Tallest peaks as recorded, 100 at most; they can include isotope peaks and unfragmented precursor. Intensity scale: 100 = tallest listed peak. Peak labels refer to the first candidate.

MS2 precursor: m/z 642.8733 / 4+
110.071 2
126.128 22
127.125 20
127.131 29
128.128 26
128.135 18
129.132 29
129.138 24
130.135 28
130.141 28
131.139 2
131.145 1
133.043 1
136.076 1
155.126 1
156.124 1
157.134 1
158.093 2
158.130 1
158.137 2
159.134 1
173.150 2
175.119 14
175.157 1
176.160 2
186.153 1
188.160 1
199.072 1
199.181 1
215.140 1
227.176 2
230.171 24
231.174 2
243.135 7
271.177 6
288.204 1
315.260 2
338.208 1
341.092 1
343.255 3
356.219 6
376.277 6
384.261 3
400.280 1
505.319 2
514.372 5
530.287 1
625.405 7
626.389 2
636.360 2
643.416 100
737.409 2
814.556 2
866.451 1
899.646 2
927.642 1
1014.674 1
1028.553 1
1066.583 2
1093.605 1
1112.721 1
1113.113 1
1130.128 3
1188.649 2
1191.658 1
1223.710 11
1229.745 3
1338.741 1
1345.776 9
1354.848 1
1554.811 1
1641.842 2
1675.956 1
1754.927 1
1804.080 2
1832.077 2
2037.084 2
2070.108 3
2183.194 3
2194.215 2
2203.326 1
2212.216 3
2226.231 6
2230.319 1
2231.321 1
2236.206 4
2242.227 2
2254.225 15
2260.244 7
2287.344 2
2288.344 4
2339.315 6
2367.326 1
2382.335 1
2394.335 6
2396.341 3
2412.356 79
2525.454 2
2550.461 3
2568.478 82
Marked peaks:
y1+ +K(+229.16): 376.28
y2+ +E: 505.32
y3+ +M: 636.36
y4+ +T: 737.41
y5+ +E: 866.45
y6+ +K(+229.16): 1223.71
y7+ +D: 1338.74
y9+ +SE: 1554.81
y10+ +S: 1641.84
y11+ +L: 1754.93
y14+ +GGK(+229.16): 2226.23
b1+ +(+229.16)-L: 343.26
b2+ +G: 400.28
b4+ +GK(+229.16): 814.56
b5+ +L: 927.64
b6+ +S: 1014.67
b9+ +SED: 1345.78
b11+ +K(+229.16)E: 1832.08
a1+: 315.26
a5+: 899.65
a11+: 1804.08
precursor+: 2568.48
whole tag: 230.17
reporter ion: 126.13
reporter ion: 127.13
reporter ion: 127.13
reporter ion: 128.13
reporter ion: 128.14
reporter ion: 129.13
reporter ion: 129.14
reporter ion: 130.14
reporter ion: 130.14
reporter ion: 131.14
reporter ion: 131.15
whole tag isotope: 231.17
Possible peptides:
1. (+229.16)-LGGK(+229.16)LSSEDK(+229.16)ETMEK(+229.16) (confidence 90%)
Modifications: a TMT 6/10/11-plex tag on the N-terminus, a TMT 6/10/11-plex tag on K4, a TMT 6/10/11-plex tag on K10 and a TMT 6/10/11-plex tag on K15
Molecular formula: C100[13C]16H198N22[15N]4O35S
Matched intensity: 53%
Backbone bonds with an ion: 12 of 14
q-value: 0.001
Source protein: Endoplasmic reticulum chaperone BiP (HSPA5, P11021)
Residues: 582-596
Taxon: Homo sapiens
Stretches of unproven order: G3-K4, S7-E8

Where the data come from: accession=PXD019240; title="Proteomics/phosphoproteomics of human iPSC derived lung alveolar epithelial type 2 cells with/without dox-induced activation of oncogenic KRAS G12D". The sample was sourced from Homo sapiens. Sample details: strain: iPSC line with NKX2-1 GFP and SFTPC tdTomato reporters; material: iPSC-derived alveolar epithelial type 2 cells; genotype: doxycycline-inducible KRAS G12D in AAVS1; extract: whole proteome; tmt mix: doxycycline vs vehicle. Digestion was done with trypsin. Spectrometer: Q Exactive HF-X. Peaks come from MaxQuant's processed lists, in which most multiply charged fragments are given as 1+.